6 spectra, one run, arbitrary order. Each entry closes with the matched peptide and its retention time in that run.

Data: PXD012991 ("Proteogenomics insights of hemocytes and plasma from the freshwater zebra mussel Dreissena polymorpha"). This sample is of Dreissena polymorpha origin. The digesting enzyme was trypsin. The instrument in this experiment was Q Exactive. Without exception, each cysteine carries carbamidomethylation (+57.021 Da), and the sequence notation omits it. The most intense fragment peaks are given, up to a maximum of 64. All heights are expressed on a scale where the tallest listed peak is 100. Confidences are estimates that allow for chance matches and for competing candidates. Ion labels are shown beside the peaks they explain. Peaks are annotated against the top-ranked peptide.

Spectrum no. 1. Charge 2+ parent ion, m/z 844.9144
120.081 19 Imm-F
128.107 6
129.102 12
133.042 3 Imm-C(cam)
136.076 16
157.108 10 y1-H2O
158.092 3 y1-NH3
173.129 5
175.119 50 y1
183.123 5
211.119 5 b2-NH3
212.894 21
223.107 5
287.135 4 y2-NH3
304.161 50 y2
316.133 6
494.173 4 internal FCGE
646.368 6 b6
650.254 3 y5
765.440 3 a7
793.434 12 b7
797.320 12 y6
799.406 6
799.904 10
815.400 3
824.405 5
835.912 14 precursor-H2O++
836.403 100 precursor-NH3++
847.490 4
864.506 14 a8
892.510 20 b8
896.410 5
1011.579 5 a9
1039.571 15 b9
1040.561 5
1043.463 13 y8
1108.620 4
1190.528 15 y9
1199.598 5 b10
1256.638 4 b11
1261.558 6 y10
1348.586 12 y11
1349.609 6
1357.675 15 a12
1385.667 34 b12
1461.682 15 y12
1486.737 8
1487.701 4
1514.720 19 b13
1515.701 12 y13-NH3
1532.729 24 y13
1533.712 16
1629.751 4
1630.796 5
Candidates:
1. RALSAFFVFCGEER	99%
Eluted at 70.0 min

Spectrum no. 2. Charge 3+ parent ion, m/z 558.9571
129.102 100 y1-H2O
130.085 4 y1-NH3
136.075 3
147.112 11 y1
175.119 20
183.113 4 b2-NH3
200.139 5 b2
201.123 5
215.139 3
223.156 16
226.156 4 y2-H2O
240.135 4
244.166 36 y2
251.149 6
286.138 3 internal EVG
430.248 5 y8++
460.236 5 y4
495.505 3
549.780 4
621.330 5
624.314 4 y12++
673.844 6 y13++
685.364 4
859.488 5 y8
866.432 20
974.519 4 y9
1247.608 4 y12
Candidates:
1. AKEVGSEDTGLKSEPK	99%
Eluted at 16.7 min

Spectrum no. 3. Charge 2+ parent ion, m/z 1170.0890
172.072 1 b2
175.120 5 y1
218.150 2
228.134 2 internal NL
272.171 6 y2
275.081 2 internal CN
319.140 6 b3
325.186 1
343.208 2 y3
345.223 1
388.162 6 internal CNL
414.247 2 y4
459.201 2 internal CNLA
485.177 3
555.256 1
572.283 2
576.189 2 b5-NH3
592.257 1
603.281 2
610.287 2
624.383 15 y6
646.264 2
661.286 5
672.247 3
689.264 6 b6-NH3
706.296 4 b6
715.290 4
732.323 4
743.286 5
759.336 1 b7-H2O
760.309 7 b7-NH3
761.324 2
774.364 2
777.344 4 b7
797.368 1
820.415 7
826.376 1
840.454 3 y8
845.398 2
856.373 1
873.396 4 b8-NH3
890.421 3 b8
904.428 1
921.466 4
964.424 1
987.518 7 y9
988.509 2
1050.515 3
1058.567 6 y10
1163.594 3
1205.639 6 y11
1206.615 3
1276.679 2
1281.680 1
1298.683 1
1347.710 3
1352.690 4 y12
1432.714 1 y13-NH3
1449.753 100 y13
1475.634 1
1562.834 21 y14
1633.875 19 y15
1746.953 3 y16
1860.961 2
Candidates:
1. NGFCNLALPFFAFSEPIAAPR	99%
Eluted at 90.0 min

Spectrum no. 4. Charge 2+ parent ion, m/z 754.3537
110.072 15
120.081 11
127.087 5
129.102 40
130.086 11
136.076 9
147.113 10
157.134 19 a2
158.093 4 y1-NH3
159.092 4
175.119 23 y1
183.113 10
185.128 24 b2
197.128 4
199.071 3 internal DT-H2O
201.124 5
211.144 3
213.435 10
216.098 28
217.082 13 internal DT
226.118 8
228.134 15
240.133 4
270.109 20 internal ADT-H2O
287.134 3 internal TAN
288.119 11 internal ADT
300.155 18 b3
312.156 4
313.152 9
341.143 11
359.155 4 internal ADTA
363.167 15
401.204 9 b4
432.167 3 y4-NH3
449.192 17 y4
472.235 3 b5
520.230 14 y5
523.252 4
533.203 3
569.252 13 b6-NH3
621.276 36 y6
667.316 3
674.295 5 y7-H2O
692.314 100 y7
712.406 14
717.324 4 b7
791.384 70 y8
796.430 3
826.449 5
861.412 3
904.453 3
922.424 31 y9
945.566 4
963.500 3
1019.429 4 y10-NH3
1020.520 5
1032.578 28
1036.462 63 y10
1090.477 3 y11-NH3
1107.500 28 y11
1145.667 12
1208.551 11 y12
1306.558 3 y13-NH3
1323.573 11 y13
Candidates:
1. LADTANMVATAGGCR	99%
Eluted at 42.6 min

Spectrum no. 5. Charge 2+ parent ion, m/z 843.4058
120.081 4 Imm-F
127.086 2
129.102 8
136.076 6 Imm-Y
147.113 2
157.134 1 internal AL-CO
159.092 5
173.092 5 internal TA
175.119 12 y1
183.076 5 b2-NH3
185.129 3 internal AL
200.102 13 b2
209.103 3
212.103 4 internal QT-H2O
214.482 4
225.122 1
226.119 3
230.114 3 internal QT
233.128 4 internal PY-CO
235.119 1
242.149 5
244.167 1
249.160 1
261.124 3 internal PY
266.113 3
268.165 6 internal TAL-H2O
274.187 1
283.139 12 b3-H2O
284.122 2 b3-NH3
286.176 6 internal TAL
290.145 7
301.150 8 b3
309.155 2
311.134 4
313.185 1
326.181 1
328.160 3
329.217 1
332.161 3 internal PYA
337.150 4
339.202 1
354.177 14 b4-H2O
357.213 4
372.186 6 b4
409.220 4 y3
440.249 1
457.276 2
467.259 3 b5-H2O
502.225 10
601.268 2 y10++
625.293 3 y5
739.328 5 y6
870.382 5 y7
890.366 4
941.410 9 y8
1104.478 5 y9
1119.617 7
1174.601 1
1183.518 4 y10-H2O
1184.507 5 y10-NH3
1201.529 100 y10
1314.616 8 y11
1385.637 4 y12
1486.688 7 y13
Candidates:
1. AQTALPYAMNSEFSR	99%
Eluted at 61.7 min

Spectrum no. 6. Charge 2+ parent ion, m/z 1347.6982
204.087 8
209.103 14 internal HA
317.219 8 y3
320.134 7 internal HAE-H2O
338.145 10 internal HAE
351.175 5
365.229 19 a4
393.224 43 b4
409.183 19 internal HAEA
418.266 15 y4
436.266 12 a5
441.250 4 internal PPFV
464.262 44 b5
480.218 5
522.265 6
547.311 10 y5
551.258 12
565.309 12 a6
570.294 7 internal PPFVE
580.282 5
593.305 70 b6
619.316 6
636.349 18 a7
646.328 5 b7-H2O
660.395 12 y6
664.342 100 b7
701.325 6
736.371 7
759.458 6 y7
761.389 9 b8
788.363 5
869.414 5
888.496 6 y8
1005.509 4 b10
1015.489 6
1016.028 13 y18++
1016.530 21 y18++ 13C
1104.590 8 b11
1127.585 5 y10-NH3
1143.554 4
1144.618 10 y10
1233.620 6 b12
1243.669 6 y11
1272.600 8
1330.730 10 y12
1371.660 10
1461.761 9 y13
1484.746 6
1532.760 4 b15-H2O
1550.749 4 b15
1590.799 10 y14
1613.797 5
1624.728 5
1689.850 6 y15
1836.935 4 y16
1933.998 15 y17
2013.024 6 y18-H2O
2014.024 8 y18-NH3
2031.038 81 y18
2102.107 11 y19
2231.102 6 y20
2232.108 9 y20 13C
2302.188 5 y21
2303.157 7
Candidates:
1. AAIHAEAPPFVEMSVQQEVLETGIK	99%
Eluted at 76.5 min